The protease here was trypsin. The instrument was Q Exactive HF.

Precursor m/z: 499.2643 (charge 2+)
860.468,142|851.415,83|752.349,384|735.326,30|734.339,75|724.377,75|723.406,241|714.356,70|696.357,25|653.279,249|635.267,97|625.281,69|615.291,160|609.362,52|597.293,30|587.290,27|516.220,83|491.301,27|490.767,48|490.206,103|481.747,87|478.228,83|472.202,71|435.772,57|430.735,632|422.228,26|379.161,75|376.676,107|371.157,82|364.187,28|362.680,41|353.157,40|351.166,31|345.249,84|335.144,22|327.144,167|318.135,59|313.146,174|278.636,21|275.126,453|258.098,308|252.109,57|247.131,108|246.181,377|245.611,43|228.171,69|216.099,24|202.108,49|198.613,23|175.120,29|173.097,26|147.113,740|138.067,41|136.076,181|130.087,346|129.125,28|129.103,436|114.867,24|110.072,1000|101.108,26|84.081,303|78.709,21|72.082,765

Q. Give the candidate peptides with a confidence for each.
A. HHNTYVVK (99%)

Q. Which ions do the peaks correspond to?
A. 147.113 y1 | 246.181 y2 | 345.249 y3 | 609.362 y5 | 723.406 y6 | 860.468 y7 | 430.735 y7(2+) | 275.126 b2 | 245.611 b4(2+) | 653.279 b5 | 327.144 b5(2+) | 752.349 b6 | 376.676 b6(2+) | 851.415 b7 | 129.103 y1-H2O | 130.087 y1-NH3 | 228.171 y2-H2O | 422.228 y7-NH3(2+) | 371.157 b3-H2O | 472.202 b4-H2O | 635.267 b5-H2O | 318.135 b5-H2O(2+) | 734.339 b6-H2O | 735.326 b6-NH3 | 247.131 a2 | 625.281 a5 | 216.099 int. NT | 252.109 int. HN | 335.144 int. HNT-H2O | 353.157 int. HNT | 364.187 int. TYV | 379.161 int. NTY | 478.228 int. NTYV | 516.220 int. HNTY | 72.082 V immonium | 84.081 K-NH3 immonium | 101.108 K immonium | 110.072 H immonium | 136.076 Y immonium